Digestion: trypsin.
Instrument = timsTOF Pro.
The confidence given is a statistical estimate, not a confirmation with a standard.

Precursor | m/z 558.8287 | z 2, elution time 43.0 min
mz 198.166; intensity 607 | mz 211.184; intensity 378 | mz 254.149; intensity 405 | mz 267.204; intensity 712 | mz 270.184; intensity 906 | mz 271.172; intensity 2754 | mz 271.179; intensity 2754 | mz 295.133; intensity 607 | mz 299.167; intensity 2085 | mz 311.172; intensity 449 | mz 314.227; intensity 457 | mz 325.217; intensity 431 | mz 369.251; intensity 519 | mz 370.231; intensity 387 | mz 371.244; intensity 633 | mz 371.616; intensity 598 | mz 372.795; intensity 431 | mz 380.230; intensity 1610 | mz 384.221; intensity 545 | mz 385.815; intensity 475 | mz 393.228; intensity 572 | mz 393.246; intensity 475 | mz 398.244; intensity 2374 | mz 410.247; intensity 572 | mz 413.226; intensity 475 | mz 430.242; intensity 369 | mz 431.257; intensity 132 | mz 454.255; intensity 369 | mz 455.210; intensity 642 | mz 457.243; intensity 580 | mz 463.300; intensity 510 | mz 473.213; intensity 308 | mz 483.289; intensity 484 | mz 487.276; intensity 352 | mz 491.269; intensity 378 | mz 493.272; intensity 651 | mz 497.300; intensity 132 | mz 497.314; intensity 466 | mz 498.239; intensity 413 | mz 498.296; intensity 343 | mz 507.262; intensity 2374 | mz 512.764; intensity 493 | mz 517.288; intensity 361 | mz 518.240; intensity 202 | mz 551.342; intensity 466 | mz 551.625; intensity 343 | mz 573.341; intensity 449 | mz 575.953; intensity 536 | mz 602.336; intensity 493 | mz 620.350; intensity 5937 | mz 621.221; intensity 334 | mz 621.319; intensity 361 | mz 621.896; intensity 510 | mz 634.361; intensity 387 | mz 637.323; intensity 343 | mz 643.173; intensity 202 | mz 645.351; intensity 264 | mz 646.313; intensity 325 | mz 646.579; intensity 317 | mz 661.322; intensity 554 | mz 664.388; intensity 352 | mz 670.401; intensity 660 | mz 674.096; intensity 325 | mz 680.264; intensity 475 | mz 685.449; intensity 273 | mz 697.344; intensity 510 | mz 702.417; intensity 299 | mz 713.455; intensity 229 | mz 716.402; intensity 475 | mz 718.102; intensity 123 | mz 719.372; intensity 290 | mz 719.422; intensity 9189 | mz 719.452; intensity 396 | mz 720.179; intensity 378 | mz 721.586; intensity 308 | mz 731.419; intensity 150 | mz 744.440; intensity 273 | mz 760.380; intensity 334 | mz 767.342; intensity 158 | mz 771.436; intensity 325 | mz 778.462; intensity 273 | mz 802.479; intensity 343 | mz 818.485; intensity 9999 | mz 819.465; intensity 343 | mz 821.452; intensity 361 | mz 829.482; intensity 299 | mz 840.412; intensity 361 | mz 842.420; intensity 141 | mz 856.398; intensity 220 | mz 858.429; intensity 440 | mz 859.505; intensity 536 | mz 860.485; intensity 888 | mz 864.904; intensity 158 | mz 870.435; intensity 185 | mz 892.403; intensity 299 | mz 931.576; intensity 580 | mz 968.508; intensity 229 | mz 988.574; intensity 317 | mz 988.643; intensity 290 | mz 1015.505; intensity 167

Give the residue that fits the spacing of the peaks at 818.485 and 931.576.
The two peaks differ by 113.091; this matches leucine or isoleucine (L/I), residue mass 113.084.

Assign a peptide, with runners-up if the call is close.
GAGLVVINFAR
Confidence in the match: confident, 99%
Other possibilities: none

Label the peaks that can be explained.
int GLV: 270.18
a4: 271.18
b4: 299.17
int GLVV: 369.25
b5-H2O: 380.23
y3: 393.23
b5: 398.24
b6: 497.31
y4: 507.26
y5: 620.35
y6: 719.42
y7: 818.49
y8: 931.58

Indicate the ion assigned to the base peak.
The annotation at m/z 818.485 is y7, which stands for the last 7 residues (VVINFAR), charge 1+.

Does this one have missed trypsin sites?
No.

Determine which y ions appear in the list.
y3, y4, y5, y6, y7 and y8.

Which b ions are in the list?
b4, b5 and b6.